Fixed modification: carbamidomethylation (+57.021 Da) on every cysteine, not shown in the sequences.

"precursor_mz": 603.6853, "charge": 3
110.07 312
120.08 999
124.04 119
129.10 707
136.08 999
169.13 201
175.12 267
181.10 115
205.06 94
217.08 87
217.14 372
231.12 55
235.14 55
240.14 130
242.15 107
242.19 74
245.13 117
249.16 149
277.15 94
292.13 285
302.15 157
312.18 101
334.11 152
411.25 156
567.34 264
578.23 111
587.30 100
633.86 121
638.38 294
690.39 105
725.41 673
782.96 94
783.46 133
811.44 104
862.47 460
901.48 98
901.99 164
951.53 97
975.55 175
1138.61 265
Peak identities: 175.12 -> y1 +R, 312.18 -> y2 +H, 411.25 -> y3 +V, 567.34 -> y5 +GV, 638.38 -> y6 +A, 725.41 -> y7 +S, 862.47 -> y8 +H, 975.55 -> y9 +I, 1138.61 -> y10 +Y, 633.86 -> y11(2+) +K, 690.39 -> y12(2+) +L, 782.96 -> y14(2+) +KG, 245.13 -> b2 +ML, 217.14 -> a2, 242.19 -> LK internal, 249.16 -> YI-CO internal, 277.15 -> YI internal, 110.07 -> imm(H), 136.08 -> imm(Y), 783.46 -> y14(2+) iso1
Shortlist: {"MLKGLKYIHSAGVVHR": 0.99}
Modifications: none | Chemical formula: C82H137N25O19S | Theoretical neutral mass: 1808.0243 Da | Source protein: Mitogen-activated protein kinase 13 (MAPK13, O15264) | Protein's organism: Homo sapiens | Neutral mass: 1808.034 Da | Order not fixed by the main ion series: M1-L2, K3-G4, G12-V13

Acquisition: In terms of species, the sample is from Homo sapiens. Fragmentation | HCD.